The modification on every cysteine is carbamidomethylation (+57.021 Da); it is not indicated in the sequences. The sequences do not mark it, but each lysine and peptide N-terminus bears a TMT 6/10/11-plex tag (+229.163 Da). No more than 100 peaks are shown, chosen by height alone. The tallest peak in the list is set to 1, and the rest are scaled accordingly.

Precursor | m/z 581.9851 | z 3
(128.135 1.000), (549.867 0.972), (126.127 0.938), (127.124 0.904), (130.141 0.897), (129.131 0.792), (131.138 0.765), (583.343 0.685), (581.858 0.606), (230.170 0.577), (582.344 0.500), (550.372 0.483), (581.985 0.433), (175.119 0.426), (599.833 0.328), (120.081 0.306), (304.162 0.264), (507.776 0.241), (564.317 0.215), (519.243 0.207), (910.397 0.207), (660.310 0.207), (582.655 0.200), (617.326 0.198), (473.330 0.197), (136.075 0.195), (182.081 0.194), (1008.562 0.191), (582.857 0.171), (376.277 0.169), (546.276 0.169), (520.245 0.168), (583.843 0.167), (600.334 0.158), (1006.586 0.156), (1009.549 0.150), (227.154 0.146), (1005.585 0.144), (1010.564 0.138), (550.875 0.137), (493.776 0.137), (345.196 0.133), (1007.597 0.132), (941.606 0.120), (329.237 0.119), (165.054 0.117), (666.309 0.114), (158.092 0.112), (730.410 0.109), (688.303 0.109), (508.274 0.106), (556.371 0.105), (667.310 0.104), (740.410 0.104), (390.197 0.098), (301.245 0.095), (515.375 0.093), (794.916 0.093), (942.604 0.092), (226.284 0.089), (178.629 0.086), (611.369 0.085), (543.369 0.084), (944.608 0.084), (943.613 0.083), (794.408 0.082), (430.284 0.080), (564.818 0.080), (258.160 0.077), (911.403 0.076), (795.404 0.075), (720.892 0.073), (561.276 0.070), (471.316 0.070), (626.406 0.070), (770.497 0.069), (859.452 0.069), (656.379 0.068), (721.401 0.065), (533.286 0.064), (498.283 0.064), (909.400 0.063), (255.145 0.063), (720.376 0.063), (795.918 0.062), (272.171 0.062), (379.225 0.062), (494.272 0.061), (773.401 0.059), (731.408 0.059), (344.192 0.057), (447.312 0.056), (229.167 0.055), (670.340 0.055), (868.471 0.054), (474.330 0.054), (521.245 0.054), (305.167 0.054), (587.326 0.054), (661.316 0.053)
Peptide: ERLEQELALEER
Probability: 99%
Calculated monoisotopic mass: 1742.9366 Da | Error: -1.8 ppm | Matched intensity: 47% | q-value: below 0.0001
Identified fragments: y1 +R = 175.119 | y2 +E = 304.162 | y5 +ALE = 617.326 | y6 +L = 730.410 | y7 +E = 859.452 | b2^2 +ER = 258.160 | b4^2 +LE = 379.225 | b6^2 +QE = 507.776 | b7^2 +L = 564.317 | b8^2 +A = 599.833 | b9^2 +L = 656.379 | b10^2 +E = 720.892 | y1-17 = 158.092 | b2-17 = 498.283 | b3-17 = 611.369 | b4-17 = 740.410 | b5-17 = 868.471 | precursor^3 = 581.985 | whole tag = 230.170 | reporter = 126.127 | reporter = 127.124 | reporter = 128.135 | reporter = 129.131 | reporter = 130.141 | reporter = 131.138 | y2 isotope = 305.167 | b6^2 isotope = 508.274 | b7^2 isotope = 564.818 | b8^2 isotope = 600.334 | b10^2 isotope = 721.401 | y6 isotope = 731.408

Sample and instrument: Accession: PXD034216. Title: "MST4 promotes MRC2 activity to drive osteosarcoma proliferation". The sample material stems from Homo sapiens. Conditions of this sample: strain: SaOS-2; material: osteosarcoma cells; tmt mix: MST4 overexpression and empty vector control, three replicates each. Proteins were cut into peptides with trypsin. Acquisition details: instrument Orbitrap Fusion, fragmentation HCD.